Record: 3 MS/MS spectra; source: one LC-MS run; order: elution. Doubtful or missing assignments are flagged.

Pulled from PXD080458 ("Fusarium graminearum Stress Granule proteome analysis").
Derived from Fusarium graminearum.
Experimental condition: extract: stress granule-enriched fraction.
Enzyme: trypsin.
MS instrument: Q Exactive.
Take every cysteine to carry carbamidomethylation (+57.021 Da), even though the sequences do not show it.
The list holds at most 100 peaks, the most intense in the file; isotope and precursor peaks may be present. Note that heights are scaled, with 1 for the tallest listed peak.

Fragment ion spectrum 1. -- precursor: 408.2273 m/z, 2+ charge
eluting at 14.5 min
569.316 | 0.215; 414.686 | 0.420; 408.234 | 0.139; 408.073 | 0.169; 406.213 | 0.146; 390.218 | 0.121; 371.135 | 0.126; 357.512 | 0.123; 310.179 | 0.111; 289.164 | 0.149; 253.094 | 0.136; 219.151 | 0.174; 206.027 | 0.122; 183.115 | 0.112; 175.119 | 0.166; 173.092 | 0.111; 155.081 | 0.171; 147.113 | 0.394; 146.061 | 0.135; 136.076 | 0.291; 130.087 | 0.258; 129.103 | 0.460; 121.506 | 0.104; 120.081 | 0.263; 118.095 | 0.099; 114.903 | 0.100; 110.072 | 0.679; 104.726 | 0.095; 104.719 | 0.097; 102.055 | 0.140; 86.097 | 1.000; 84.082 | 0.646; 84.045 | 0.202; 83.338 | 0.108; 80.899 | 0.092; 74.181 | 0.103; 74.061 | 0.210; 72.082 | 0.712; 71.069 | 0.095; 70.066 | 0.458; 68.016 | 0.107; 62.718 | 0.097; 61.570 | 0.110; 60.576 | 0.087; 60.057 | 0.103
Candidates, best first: no confident match

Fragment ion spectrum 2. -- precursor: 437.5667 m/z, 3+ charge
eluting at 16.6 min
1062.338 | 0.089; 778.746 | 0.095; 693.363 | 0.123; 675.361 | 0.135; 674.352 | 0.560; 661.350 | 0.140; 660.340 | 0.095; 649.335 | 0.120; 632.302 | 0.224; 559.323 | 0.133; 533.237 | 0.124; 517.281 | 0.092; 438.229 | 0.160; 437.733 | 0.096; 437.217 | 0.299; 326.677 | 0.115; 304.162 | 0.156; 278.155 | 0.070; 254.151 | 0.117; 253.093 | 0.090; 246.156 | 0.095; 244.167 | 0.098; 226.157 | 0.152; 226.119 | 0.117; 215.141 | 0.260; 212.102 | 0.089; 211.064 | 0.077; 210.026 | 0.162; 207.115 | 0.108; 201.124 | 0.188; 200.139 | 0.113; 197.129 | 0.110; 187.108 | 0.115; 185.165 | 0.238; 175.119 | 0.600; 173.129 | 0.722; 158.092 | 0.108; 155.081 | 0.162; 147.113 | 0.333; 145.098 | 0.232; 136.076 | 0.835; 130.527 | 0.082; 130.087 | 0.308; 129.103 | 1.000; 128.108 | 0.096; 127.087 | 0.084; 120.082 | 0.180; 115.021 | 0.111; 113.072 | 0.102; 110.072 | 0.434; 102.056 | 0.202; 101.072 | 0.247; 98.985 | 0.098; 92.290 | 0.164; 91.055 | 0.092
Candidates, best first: unassigned

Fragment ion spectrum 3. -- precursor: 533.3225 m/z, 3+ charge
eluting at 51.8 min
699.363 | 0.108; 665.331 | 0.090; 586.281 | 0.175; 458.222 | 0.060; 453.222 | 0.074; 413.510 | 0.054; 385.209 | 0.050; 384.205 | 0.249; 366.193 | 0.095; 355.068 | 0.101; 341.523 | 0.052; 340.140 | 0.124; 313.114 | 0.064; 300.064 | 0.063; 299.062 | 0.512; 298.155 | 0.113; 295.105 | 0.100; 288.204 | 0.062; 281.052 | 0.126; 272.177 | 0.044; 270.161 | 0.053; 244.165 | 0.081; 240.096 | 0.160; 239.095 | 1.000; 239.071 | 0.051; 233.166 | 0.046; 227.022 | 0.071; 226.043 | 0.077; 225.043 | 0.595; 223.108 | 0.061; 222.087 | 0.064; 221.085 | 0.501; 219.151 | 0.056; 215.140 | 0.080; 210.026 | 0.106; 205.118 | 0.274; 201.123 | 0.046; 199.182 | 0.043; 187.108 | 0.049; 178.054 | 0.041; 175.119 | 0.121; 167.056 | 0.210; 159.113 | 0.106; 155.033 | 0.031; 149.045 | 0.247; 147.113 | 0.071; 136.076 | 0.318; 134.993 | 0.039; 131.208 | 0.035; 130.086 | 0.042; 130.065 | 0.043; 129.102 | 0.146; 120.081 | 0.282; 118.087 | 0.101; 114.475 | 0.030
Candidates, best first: unknown